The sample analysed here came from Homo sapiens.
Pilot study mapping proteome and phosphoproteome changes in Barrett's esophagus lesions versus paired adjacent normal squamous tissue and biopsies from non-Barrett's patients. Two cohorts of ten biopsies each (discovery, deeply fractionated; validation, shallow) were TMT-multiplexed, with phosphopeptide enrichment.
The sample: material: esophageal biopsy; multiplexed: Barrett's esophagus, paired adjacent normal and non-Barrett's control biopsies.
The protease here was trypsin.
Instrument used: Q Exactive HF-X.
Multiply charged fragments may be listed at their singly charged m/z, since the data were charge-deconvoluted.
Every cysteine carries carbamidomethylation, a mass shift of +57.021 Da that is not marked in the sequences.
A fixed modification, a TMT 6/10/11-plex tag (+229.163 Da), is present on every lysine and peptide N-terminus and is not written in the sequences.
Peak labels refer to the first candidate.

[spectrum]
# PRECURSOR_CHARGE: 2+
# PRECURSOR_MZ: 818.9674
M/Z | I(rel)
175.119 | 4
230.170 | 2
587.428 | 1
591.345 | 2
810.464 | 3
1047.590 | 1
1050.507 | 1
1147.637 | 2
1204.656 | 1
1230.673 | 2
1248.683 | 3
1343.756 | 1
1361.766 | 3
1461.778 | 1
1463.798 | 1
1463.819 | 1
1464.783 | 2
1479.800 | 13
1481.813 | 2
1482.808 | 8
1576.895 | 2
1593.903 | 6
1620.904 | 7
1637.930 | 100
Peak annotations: 175.119 = y1; 591.345 = y5; 1050.507 = y9; 587.428 = b1; 1147.637 = b6; 1248.683 = b7; 1361.766 = b8; 1230.673 = b7-H2O; 1343.756 = b8-H2O; 230.170 = intact tag
Best match: KENSETTLTR
Reliability: probable, 90%
Mods: only the fixed ones
Molecular formula: C63[13C]8H123N17[15N]2O24
Monoisotopic mass: 1635.9197 Da
Precursor error: +0.3 ppm
Cleavages seen: 6 of 9
Source protein: Ladinin-1 (LAD1, O00515)
Location: 382-391
Taxon: Homo sapiens
Precursor neutral mass: 1635.920 Da
Residues whose order the peaks leave open: E2-E5